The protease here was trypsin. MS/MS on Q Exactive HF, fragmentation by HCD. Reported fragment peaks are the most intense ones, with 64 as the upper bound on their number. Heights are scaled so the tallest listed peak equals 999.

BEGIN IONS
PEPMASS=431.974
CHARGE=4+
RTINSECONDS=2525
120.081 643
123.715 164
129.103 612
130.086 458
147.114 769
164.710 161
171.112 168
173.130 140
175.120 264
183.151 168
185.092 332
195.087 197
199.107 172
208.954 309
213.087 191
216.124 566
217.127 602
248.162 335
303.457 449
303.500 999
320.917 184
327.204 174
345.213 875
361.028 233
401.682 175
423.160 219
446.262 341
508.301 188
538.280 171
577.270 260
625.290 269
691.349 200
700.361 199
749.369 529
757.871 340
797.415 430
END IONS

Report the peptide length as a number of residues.
Residues: 16.

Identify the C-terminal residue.
K, lysine.

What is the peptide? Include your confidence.
LPDGGHLTHGFFTPTK [very high]

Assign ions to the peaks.
y3 345.213
y1 147.114
imm(F) 120.081
y1-H2O 129.103
y14-NH3++ 749.369
y1-NH3 130.086
y7 797.415
y4 446.262
y14++ 757.871
y2 248.162
internal PD-CO 185.092
b6 577.270
y13-H2O++ 691.349
y13++ 700.361
internal GH 195.087
internal PD 213.087
y3-H2O 327.204
internal TP 199.107
internal TP-CO 171.112
a2 183.151

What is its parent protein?
Serine hydroxymethyltransferase (Shmt, Q9W457), residues 198 to 213.

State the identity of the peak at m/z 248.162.
m/z 248.162 is due to y2, that is, the last 2 residues (TK), charge 1+.

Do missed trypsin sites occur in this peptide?
No.

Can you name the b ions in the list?
b6.